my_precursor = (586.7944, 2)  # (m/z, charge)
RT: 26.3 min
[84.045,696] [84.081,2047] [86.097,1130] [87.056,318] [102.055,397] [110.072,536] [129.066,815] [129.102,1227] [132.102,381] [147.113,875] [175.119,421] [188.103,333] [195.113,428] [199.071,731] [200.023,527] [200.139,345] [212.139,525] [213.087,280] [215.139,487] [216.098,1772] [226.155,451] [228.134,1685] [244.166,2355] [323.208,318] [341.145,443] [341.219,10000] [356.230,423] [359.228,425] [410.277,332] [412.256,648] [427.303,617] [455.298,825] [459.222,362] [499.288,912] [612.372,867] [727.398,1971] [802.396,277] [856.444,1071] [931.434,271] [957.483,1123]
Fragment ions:
mz,ion
147.113,y1
244.166,y2
341.219,y3
412.256,y4
499.288,y5
612.372,y6
727.398,y7
856.444,y8
957.483,y9
216.098,b2
129.102,y1-H2O
226.155,y2-H2O
323.208,y3-H2O
199.071,b2-NH3
188.103,a2
195.113,internal PP
84.045,imm(E-H2O)
84.081,imm(K-NH3)
86.097,imm(L/I)
87.056,imm(N)
102.055,imm(E)
Assignment: TNTEDLSAPPK, 0.99
Modifications: none
Chemical formula: C49H81N13O20
Bond coverage: 9 of 10
From protein: Tetratricopeptide repeat protein (FUT82_13950, A0A0B7GUY7)
Residues: 154-164
Neutral mass: 1171.574 Da
Order not shown by the fragments: T1-N2

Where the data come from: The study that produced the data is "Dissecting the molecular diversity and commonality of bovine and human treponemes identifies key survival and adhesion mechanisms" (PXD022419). The sample: organism: Treponema phagedenis; material: cell pellet. Protease used: trypsin. Instrument for these spectra: Q Exactive.